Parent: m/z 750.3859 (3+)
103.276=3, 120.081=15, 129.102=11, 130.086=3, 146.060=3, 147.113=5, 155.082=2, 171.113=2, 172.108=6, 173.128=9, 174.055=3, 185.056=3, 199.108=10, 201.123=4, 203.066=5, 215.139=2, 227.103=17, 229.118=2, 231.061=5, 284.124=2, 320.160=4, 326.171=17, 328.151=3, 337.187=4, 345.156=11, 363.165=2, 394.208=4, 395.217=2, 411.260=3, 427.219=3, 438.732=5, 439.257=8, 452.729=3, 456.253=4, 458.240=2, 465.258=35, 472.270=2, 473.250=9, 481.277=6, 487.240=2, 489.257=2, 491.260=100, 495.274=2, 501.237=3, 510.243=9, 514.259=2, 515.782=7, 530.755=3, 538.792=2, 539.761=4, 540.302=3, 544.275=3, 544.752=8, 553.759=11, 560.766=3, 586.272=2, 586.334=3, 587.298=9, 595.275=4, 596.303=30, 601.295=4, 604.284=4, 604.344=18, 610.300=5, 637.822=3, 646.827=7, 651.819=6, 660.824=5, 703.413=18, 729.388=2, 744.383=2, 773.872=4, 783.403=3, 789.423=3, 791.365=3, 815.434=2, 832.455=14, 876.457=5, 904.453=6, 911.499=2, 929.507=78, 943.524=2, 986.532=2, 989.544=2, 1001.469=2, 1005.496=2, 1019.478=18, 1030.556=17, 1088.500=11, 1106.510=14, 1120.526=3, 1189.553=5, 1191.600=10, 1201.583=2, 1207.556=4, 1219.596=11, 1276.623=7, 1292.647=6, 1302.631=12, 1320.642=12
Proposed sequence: DDFKRELDSITPEVLPGW[Trp->Kynurenin]K, probability 90%
PTMs: oxidation to kynurenine on W18 | Chemical formula: C101H157N25O33 | Calculated mass: 2248.1376 Da | Mass error: -0.8 ppm | Matched intensity: 80% | From protein: MICOS complex subunit MIC60 (IMMT, Q16891) | Species: Homo sapiens | Observed mass: 2248.136 Da
Explained peaks:
y1 147.11
y2 337.19
y3 394.21
y4 491.26
y5 604.34
y6 703.41
y7 832.46
y8 929.51
y8²⁺ 465.26
y9 1030.56
y9²⁺ 515.78
b2 231.06
b6 791.37
b7 904.45
b7²⁺ 452.73
b8 1019.48
b8²⁺ 510.24
b9 1106.51
b9²⁺ 553.76
b10 1219.60
b10²⁺ 610.30
b11 1320.64
b11²⁺ 660.82
b13²⁺ 773.87
y1-H2O 129.10
y1-NH3 130.09
y2-NH3 320.16
y4-H2O 473.25
y7-NH3 815.43
y8-H2O 911.50
y8-H2O²⁺ 456.25
b8-H2O 1001.47
b8-H2O²⁺ 501.24
b9-H2O 1088.50
b9-H2O²⁺ 544.75
b10-H2O 1201.58
b10-H2O²⁺ 601.30
b11-H2O 1302.63
b11-H2O²⁺ 651.82
a2 203.07
a7 876.46
a10 1191.60
a11 1292.65
p-H2O³⁺ 744.38
internal PG 155.08
internal TP-CO 171.11
internal SI-CO 173.13
internal TP 199.11
internal SI 201.12
internal IT 215.14
internal PE 227.10
internal LD 229.12
internal PEV 326.17
internal TPE 328.15
internal PGW[Trp->Kynurenin] 345.16
internal TPEV 427.22
internal PEVL 439.26
internal LPGW[Trp->Kynurenin] 458.24
internal RELD 514.26
Imm-F 120.08

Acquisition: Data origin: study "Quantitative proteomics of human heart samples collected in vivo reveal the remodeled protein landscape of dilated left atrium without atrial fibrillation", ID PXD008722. The sample was taken from Homo sapiens. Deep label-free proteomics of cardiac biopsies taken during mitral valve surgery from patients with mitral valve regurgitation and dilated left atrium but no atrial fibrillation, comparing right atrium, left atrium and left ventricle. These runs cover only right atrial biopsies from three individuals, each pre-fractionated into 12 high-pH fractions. Experimental condition: material: right atrium biopsy; clinical group: mitral valve regurgitation; fraction: 10. The sample was digested using trypsin. The spectra come from Q Exactive, and fragmentation was by HCD.